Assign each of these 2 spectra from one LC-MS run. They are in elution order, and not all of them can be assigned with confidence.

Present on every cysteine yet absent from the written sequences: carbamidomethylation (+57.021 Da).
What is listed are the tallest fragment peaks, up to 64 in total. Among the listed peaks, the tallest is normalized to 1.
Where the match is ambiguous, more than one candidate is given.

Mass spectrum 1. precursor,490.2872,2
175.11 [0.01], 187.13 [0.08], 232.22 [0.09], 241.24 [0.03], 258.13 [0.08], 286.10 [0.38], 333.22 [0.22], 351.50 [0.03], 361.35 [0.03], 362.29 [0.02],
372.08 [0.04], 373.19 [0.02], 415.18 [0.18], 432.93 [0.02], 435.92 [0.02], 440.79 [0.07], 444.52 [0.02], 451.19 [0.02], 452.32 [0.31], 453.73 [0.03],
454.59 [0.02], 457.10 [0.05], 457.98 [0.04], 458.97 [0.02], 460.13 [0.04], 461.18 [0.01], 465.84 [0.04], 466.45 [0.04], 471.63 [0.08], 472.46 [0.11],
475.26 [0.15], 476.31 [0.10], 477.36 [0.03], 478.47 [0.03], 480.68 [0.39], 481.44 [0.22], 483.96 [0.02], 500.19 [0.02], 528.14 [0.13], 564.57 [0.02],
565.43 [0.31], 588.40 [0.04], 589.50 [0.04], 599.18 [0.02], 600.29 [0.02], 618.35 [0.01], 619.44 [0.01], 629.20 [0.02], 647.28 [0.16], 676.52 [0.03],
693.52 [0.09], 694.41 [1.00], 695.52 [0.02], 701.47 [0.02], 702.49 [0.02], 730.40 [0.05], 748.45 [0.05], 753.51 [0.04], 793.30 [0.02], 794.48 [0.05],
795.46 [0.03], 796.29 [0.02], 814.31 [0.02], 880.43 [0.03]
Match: NATKYKVR
Conf.: 90%
Explained intensity: 13%
Cleavages seen: 3 of 7
From protein: Homothallic switching endonuclease (HO, P09932)
Residues whose order the peaks leave open: N1-A2, Y5-R8
Identified fragments:
b4: 415.18
y4: 565.43
y5-NH3: 676.52
y5: 693.52
y6: 794.48
y6 M+1: 795.46

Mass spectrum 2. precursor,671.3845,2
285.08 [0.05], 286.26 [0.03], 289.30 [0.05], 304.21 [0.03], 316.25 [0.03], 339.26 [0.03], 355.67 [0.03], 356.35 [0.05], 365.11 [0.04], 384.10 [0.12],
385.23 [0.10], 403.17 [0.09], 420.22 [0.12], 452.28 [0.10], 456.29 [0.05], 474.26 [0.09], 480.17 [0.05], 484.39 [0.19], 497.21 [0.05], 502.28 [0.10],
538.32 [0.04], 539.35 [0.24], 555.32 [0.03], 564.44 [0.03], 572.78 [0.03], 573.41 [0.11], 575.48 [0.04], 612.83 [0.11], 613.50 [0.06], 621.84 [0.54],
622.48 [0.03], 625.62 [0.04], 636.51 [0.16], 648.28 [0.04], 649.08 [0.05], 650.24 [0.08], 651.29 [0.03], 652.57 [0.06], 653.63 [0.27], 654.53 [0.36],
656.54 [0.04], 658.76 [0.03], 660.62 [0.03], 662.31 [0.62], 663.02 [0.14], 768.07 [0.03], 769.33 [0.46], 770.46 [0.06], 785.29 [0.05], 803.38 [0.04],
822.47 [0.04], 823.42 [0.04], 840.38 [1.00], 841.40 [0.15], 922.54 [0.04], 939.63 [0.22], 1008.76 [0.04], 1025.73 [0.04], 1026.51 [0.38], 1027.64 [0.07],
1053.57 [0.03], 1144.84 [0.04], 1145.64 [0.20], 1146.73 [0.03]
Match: unidentified

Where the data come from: Source organism: Saccharomyces cerevisiae. Sample details: material: daughter cells; treatment: alpha-factor synchronization; time: one cell cycle after G1 release; fraction: fraction 11. Digestion enzyme: trypsin. Acquired on LTQ Orbitrap. Low-resolution MS/MS; allow 0.5 m/z on fragment masses.